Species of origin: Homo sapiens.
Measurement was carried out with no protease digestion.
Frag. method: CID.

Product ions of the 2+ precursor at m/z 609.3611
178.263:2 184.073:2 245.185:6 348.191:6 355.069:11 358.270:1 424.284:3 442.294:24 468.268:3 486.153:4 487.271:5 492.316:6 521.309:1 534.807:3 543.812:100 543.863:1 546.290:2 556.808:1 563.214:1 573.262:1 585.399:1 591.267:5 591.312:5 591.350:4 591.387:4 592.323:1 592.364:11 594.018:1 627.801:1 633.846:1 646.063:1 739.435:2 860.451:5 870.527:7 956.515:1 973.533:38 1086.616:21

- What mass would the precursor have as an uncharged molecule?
  1216.708 Da; that is (m/z − 1.00728) times 2.

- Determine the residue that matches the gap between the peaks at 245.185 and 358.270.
  The gap amounts to 113.085; the matching residue is leucine or isoleucine (L/I) at residue mass 113.084.

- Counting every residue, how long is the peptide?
  Number of residues: 11.

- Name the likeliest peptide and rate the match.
  IFSPTSNLLLL 99%

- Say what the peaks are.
  245.185 (y2 +LL); 358.270 (y3 +L); 585.399 (y5 +NL); 870.527 (y8 +PTS); 348.191 (b3 +IFS); 546.290 (b5 +PT); 860.451 (b8 +SNL); 973.533 (b9 +L); 1086.616 (b10 +L); 956.515 (b9-NH3)

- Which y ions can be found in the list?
  y2, y3, y5 and y8.

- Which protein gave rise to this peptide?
  Intermembrane lipid transfer protein VPS13A (VPS13A, Q96RL7), residues 663 to 673.

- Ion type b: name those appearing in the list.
  b3, b5, b8, b9 and b10.

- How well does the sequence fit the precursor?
  The error is +0.8 ppm relative to the theoretical m/z of 609.3606.